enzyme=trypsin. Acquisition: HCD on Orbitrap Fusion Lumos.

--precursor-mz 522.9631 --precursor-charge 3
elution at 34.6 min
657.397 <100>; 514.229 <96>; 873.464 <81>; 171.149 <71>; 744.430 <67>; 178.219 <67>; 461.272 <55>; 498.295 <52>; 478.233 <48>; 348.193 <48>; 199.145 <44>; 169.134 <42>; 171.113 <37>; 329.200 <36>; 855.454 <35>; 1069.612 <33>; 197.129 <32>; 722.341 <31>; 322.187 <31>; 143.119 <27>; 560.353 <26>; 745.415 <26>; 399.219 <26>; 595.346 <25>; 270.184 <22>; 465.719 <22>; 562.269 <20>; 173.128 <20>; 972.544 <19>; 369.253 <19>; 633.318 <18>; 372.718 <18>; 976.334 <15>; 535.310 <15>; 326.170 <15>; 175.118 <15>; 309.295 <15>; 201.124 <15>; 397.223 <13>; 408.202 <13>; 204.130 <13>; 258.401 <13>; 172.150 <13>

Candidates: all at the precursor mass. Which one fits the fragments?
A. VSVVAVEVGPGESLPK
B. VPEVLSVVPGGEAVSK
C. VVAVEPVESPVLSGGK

Option C: VVAVEPVESPVLSGGK.

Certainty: confident, 99%
Assigned peaks: 143.119 -> internal-VA-CO; 169.134 -> internal-PV-CO; 171.113 -> internal-VA; 171.149 -> a(2); 172.150 -> a(2) isotope; 173.128 -> internal-LS-CO; 197.129 -> internal-PV; 199.145 -> b(2); 201.124 -> internal-LS; 204.130 -> y(2); 270.184 -> b(3); 329.200 -> y(7)²⁺; 348.193 -> y(4); 369.253 -> b(4); 372.718 -> y(8)²⁺; 461.272 -> y(5); 498.295 -> b(5); 595.346 -> b(6); 657.397 -> y(7); 744.430 -> y(8); 855.454 -> y(9)-H2O; 873.464 -> y(9); 972.544 -> y(10)